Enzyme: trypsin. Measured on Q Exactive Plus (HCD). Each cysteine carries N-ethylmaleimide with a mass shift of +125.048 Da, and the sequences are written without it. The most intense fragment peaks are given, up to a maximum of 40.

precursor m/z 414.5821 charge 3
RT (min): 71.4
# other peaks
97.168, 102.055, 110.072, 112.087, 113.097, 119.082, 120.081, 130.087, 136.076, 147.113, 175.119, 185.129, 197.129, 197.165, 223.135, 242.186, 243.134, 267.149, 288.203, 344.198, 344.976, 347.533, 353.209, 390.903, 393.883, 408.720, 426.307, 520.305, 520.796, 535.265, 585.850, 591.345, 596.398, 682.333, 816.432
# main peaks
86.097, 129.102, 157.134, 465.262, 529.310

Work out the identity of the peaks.
175.119 is y(1) +R, 223.135 is y(3)++ +NR, 344.198 is y(5)++ +LE, 816.432 is y(6) +E, 408.720 is y(6)++, 465.262 is y(7)++ +L, 529.310 is y(8)++ +K, 353.209 is y(8)+++, 585.850 is y(9)++ +L, 390.903 is y(9)+++, 185.129 is b(2) +AL, 426.307 is b(4) +KL, 520.305 is y(8)-H2O++, 520.796 is y(8)-NH3++, 157.134 is a(2), 242.186 is internal LK, 243.134 is internal LE, 86.097 is L/I immonium, 102.055 is E immonium, 112.087 is R-NH3 immonium

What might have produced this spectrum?
ALKLELENRR
Conf.: confident, 99%